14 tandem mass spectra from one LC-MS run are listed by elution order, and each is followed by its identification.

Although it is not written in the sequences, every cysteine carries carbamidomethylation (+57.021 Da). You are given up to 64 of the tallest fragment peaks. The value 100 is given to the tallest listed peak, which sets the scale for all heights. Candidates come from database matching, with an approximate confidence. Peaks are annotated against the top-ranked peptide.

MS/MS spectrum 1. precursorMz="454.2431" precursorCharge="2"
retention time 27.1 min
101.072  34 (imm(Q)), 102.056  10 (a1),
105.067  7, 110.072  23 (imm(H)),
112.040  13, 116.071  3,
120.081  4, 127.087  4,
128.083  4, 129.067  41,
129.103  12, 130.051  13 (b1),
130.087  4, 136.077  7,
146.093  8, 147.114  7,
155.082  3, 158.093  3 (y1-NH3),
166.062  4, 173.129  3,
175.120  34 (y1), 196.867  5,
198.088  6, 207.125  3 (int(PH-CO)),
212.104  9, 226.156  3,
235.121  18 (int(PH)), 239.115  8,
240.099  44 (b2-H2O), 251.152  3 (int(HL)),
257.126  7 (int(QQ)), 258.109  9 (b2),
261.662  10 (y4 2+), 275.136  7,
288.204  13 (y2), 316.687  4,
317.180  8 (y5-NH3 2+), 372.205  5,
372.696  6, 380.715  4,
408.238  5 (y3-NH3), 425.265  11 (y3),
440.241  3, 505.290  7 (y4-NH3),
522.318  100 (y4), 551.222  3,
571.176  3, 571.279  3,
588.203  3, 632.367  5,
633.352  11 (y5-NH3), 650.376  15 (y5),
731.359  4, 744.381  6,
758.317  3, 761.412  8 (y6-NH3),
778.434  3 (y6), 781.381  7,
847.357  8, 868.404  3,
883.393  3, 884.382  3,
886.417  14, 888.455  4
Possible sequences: {"(ac)-SQQPHLR": "99%"}
PTMs: acetylation on the N-terminus
Intensity explained: 60%
Stretches of unproven order: none

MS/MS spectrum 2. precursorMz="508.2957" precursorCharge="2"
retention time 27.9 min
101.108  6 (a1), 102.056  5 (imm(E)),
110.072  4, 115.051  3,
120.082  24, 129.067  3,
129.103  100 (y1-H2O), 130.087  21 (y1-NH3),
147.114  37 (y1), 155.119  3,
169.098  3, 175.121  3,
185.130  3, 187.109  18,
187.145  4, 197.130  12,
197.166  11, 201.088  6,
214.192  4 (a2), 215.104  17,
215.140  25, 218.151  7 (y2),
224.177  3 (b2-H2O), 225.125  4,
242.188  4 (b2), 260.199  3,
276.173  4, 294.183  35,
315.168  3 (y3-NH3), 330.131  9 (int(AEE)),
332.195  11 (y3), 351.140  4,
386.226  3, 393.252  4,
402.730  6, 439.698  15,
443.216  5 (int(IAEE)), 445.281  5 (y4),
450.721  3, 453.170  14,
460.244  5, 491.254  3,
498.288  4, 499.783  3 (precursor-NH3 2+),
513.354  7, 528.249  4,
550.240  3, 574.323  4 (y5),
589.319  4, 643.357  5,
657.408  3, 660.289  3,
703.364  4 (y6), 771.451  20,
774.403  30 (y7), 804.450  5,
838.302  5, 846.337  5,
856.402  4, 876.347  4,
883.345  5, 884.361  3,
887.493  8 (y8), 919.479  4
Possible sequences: {"KIAEEINAK": "99%"}
PTMs: none
Intensity explained: 45%
Stretches of unproven order: none

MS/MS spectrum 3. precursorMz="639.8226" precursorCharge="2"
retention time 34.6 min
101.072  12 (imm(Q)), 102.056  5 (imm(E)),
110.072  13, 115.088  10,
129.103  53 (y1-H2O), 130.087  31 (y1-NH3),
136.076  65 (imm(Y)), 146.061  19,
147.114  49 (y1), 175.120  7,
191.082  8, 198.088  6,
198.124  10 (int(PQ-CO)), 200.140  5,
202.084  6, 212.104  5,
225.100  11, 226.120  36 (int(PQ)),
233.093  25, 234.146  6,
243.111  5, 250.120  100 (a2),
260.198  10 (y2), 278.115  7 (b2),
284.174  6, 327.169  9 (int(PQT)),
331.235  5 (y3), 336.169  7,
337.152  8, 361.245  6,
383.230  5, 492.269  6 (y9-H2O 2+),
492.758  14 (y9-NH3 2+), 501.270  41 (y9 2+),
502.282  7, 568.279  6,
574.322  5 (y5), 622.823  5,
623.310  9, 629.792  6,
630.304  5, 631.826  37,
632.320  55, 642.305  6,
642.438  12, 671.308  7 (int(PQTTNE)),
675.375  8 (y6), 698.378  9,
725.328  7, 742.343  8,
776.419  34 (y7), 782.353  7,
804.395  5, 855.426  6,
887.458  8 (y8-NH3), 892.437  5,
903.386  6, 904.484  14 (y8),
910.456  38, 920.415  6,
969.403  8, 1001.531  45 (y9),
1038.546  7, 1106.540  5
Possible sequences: {"NYPQTTNEAIK": "99%"}
PTMs: none
Intensity explained: 58%
Stretches of unproven order: N1-Y2, N7-E8

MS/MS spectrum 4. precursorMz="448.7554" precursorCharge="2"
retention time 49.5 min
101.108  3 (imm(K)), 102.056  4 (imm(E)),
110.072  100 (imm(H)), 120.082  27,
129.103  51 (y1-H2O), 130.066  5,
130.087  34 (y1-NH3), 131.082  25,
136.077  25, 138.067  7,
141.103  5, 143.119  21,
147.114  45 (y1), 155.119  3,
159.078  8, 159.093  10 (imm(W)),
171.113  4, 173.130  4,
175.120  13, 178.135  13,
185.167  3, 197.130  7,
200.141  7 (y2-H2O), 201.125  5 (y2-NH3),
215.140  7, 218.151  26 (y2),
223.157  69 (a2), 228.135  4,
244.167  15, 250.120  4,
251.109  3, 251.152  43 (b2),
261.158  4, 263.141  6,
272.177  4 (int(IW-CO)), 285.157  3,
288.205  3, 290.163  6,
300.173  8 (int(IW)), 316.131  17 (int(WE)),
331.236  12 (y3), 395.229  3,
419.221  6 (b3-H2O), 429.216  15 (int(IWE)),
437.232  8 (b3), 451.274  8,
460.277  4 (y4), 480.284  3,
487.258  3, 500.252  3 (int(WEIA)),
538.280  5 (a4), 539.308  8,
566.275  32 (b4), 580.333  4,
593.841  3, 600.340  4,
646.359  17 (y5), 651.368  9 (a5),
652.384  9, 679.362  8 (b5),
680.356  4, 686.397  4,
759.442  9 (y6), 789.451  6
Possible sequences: {"HIWEIAK": "99%"}
PTMs: none
Intensity explained: 66%
Stretches of unproven order: none

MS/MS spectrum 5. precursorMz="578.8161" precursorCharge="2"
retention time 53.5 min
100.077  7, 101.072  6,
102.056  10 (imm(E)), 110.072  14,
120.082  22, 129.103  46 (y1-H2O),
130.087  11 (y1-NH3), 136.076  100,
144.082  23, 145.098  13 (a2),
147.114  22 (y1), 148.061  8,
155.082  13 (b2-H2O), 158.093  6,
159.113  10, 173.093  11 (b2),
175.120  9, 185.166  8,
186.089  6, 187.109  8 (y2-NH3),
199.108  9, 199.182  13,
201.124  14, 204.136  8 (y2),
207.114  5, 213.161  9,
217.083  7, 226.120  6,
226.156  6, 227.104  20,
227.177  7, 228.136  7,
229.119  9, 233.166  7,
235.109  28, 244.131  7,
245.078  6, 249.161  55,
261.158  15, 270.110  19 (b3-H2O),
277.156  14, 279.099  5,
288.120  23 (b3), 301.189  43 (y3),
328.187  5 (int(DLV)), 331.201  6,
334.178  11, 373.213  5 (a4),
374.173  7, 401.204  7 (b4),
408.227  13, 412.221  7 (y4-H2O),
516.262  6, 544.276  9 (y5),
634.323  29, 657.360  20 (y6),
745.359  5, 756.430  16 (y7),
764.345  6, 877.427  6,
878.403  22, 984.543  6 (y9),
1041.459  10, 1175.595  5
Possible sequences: {"ATDLVINEPGK": "99%"}
PTMs: none
Intensity explained: 34%
Stretches of unproven order: A1-T2, N7-E8

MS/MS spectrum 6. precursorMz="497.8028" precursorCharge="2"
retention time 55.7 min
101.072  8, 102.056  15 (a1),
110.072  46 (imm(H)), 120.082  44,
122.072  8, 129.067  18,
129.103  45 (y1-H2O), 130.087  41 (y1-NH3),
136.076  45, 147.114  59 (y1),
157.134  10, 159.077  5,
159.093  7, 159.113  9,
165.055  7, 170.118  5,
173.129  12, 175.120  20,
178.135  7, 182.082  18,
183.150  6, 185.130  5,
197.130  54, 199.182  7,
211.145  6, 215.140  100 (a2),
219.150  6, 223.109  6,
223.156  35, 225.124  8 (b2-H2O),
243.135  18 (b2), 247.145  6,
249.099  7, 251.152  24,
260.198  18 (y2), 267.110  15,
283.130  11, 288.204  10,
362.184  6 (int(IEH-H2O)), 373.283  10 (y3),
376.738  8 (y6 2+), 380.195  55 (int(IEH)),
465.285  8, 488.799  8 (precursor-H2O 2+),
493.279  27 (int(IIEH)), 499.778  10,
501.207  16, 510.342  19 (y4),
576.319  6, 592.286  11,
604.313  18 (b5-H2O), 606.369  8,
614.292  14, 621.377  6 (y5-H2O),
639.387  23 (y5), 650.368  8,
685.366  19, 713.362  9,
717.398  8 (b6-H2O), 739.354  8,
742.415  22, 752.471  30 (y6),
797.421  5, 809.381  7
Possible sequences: {"EIIEHIIK": "99%"}
PTMs: none
Intensity explained: 50%
Stretches of unproven order: E1-I2

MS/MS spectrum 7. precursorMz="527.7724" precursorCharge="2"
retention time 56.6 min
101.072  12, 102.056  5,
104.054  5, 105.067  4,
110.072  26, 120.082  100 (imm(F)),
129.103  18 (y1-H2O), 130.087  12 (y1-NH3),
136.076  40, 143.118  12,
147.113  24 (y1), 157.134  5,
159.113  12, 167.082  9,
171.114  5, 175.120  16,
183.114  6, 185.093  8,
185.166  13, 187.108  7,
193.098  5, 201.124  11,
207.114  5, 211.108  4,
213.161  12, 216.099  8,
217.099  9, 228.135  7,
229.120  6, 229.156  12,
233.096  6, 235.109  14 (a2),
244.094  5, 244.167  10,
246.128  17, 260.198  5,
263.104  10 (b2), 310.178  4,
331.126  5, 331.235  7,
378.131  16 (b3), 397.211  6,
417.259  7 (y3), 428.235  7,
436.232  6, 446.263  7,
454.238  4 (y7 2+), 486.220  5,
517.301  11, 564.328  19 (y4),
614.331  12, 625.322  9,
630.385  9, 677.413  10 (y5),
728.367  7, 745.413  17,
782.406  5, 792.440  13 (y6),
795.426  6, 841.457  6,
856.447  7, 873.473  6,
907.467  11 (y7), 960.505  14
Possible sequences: {"FDDLFNRK": "99%"}
PTMs: none
Intensity explained: 36%
Stretches of unproven order: N6-R7

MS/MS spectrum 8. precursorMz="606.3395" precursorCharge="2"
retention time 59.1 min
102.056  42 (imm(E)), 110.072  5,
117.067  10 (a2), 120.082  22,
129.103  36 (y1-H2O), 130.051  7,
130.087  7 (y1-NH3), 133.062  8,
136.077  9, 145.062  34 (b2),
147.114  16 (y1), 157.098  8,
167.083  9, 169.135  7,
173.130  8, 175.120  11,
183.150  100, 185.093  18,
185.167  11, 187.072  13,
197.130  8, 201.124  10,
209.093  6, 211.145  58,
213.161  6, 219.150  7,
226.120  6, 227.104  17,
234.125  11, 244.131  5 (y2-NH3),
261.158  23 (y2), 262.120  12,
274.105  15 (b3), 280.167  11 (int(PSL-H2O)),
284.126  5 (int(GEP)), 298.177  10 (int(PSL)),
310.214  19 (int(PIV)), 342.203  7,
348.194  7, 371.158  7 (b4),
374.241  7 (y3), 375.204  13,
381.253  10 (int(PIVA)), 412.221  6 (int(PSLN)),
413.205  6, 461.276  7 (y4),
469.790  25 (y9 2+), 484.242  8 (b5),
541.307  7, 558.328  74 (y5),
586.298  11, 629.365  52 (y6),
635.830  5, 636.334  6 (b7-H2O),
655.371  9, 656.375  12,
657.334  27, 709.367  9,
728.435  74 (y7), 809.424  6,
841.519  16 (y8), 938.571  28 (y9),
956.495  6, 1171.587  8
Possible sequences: {"SGEPIVAPSLNK": "99%"}
PTMs: none
Intensity explained: 52%
Stretches of unproven order: S1-G2

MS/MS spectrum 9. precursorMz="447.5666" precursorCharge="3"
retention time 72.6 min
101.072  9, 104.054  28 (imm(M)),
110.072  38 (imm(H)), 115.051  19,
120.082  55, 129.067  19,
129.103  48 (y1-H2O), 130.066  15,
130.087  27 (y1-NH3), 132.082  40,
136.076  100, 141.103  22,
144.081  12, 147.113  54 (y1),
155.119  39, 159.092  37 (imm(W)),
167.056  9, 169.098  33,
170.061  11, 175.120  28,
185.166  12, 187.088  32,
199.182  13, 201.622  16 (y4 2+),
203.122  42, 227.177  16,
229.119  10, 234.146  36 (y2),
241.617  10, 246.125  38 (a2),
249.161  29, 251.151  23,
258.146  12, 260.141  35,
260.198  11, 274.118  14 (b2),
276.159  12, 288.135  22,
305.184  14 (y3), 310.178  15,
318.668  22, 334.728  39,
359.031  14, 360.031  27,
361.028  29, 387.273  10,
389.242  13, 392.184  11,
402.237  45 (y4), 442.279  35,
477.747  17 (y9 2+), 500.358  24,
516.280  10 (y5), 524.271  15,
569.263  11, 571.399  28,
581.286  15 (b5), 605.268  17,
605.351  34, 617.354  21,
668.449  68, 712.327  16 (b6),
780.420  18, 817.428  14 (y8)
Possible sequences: {"SWLHGMINPASK": "99%"}
PTMs: none
Intensity explained: 29%
Stretches of unproven order: S1-W2
Apparently also in the isolation window: LYDILEK, charge 2, m/z 447.25; its peaks: 276.159 is y2, 389.242 is y3, 392.184 is b3, 617.354 is y5, 780.420 is y6

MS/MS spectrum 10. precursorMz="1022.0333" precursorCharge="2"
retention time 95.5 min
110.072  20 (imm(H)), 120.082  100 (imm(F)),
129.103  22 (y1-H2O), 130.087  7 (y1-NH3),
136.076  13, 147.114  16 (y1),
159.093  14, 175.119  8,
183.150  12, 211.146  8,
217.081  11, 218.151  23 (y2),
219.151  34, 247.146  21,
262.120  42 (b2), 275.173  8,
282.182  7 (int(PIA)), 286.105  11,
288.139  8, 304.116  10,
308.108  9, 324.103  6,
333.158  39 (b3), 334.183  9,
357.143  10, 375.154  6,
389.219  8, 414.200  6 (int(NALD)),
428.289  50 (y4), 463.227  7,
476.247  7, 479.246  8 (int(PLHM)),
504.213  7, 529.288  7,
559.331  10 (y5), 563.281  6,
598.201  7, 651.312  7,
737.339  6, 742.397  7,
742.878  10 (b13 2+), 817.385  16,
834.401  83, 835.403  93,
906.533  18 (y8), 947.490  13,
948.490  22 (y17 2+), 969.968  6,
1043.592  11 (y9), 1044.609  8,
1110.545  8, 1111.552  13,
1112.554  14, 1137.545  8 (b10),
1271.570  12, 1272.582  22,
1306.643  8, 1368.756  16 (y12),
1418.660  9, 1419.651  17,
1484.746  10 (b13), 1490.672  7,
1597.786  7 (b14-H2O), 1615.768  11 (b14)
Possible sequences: {"FNALDNPIDHPLHMPIAK": "99%"}
PTMs: none
Intensity explained: 44%
Stretches of unproven order: L4-N6, P7-D9, P11-H13, P15-I16

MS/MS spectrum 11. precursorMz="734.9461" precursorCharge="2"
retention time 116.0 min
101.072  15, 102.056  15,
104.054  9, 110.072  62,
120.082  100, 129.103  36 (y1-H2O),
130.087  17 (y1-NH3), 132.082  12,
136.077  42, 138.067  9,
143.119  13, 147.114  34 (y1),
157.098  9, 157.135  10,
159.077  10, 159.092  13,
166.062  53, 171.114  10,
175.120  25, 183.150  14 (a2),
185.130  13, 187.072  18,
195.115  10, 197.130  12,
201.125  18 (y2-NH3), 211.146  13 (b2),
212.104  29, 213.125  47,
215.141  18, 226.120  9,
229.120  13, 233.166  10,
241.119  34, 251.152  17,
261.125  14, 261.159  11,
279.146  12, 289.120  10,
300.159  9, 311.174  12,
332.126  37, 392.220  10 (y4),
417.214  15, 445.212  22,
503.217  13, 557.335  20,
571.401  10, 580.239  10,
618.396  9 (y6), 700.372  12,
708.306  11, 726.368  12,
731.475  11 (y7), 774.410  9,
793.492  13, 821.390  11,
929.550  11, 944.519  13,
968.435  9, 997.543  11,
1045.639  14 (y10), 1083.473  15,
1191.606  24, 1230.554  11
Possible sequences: {"IPNVSNIILISSAK": "90%"}
PTMs: none
Intensity explained: 15%
Stretches of unproven order: I1-P2, N3-V4, S5-I7, S11-A13

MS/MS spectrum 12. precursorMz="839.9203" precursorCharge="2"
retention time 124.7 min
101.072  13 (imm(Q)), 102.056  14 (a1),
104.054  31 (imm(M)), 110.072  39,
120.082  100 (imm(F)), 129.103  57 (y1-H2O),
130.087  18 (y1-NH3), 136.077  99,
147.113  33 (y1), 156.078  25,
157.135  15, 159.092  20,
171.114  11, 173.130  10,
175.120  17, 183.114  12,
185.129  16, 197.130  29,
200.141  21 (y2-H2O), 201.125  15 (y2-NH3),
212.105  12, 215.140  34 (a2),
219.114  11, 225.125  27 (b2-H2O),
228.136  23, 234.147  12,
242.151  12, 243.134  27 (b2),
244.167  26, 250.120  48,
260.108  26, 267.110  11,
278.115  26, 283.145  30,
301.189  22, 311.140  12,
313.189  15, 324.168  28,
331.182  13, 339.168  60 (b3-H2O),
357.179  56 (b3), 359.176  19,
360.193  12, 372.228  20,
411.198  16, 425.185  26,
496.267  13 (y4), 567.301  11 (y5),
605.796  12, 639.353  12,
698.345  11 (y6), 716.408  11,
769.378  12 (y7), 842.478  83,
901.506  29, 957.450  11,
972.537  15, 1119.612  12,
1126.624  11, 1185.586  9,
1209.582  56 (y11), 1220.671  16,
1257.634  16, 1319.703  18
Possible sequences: {"ELNLPTNQAMAMFAK": "99%"}
PTMs: none
Intensity explained: 39%
Stretches of unproven order: E1-L2, P5-Q8, M12-A14

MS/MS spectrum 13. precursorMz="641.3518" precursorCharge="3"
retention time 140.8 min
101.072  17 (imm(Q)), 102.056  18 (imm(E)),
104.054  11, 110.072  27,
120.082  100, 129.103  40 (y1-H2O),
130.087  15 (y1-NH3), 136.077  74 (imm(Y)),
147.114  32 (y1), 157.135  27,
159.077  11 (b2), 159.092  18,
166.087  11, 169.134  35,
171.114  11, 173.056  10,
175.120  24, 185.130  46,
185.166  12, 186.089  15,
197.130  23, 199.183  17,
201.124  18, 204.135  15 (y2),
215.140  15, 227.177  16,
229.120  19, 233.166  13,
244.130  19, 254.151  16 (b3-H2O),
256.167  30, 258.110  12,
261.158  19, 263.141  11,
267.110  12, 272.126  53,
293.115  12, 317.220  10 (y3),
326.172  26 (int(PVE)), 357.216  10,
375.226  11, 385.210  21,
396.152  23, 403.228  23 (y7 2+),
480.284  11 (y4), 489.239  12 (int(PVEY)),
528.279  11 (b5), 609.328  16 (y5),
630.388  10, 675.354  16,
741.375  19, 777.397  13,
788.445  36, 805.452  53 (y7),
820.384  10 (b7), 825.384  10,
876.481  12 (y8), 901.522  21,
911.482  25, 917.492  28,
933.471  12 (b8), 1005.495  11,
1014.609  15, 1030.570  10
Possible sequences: {"GTLQQYELLAPVEYLGK": "99%"}
PTMs: none
Intensity explained: 32%
Stretches of unproven order: G1-T2, L3-Q5, Y6-E7, P11-V12

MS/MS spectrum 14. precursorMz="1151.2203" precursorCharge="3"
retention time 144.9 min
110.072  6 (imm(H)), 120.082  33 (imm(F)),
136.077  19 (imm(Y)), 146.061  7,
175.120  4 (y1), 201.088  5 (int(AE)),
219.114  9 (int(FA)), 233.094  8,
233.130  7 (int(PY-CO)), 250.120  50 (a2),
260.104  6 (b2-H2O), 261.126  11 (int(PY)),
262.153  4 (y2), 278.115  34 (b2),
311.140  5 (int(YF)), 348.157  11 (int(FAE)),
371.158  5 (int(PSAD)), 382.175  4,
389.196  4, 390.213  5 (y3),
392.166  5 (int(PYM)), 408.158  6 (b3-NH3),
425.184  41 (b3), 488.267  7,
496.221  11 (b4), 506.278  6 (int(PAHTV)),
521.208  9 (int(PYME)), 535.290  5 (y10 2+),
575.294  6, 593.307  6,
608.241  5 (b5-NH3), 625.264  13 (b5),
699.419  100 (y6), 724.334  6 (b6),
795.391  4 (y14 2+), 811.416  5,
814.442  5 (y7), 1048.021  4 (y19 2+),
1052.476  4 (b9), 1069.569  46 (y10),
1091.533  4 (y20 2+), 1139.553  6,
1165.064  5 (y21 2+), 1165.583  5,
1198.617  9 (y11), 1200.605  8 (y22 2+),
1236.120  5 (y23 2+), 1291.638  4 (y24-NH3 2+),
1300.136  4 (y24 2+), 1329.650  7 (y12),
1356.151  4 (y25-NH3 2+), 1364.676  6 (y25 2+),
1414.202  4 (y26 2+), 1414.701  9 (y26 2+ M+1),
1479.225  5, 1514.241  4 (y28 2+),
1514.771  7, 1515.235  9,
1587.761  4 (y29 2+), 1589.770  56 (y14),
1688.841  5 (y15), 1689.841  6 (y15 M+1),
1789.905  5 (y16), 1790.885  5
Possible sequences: {"NYFAEVEQAAFSPAHTVPYMEPSADPVLQSR": "99%"}
PTMs: none
Intensity explained: 89%
Stretches of unproven order: N1-Y2, P13-H15, P18-Y19, P22-A24, P26-L28

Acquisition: Material from Candida albicans was analysed. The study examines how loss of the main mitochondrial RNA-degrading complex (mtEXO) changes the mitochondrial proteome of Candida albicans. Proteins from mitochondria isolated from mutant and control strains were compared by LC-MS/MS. Experimental condition: material: isolated mitochondria; extract: FASP trypsin digest. Proteins were cut into peptides with trypsin. Mass spectrometer: LTQ Orbitrap Elite. Fragmentation method: HCD.